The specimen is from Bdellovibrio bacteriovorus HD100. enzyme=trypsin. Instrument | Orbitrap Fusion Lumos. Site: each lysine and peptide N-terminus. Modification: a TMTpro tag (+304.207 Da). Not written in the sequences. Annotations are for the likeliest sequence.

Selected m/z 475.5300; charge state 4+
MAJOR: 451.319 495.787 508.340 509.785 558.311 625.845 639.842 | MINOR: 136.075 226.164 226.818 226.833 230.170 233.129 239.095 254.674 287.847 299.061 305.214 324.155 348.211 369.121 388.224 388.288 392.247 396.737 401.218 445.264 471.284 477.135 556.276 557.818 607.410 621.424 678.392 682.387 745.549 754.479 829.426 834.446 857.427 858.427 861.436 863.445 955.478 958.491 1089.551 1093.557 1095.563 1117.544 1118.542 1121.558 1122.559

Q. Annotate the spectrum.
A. {"y1+ +K": 451.319, "y1++": 226.164, "y2+ +G": 508.340, "y2++": 254.674, "y3+ +L": 621.424, "b1+ +S": 392.247, "b3++ +FR": 348.211, "b4++ +P": 396.737, "b5++ +P": 445.264, "b6++ +E": 509.785, "b7++ +P": 558.311, "b8++ +Y": 639.842, "b3-NH3+": 678.392, "b4-NH3++": 388.224, "internal PPE": 324.155, "immonium Y": 136.075, "intact tag": 305.214}

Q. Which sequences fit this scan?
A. SFRPPEPYLGK (prob. 0.99)